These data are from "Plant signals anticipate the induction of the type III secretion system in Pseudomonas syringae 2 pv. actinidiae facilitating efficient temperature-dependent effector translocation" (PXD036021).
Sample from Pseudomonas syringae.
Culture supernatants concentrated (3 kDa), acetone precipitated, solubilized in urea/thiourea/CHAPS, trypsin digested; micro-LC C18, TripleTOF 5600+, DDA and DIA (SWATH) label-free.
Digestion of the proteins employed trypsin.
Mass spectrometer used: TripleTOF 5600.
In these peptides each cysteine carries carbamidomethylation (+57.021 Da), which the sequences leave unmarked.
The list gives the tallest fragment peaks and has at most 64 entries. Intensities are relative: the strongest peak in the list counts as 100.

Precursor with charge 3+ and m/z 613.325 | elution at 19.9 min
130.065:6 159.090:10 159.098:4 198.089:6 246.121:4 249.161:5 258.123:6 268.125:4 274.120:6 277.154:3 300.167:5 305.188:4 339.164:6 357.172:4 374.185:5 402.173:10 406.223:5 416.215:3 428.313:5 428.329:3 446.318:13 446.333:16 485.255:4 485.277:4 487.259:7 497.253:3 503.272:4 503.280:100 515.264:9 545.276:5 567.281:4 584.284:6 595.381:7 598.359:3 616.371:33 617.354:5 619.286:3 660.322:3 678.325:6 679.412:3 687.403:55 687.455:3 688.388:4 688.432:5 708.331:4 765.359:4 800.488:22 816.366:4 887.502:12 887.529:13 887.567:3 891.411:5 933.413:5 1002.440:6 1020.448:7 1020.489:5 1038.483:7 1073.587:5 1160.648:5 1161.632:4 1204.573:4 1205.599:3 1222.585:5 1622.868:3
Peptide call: GSAWLYSWSLAIPTSAK
Confidence: 99%
PTMs: none | Elemental formula: C87H128N20O24 | Monoisotopic mass: 1836.9410 Da | Cleavages seen: 12 of 16 | Observed mass: 1836.953 Da
Annotation:
159.090	imm(W)
198.089	b3-H2O
249.161	internal LY-CO
258.123	internal AW
274.120	internal SW
277.154	internal LY
305.188	y3
374.185	a4
402.173	b4
406.223	y4
485.277	y5-H2O
497.253	b5-H2O
503.280	y5
515.264	b5
598.359	y6-H2O
616.371	y6
660.322	b6-H2O
678.325	b6
687.403	y7
765.359	b7
800.488	y8
887.529	y9
933.413	b8-H2O
1020.448	b9-H2O
1038.483	b9
1073.587	y10
1160.648	y11
1204.573	b11-H2O
1222.585	b11
1622.868	y14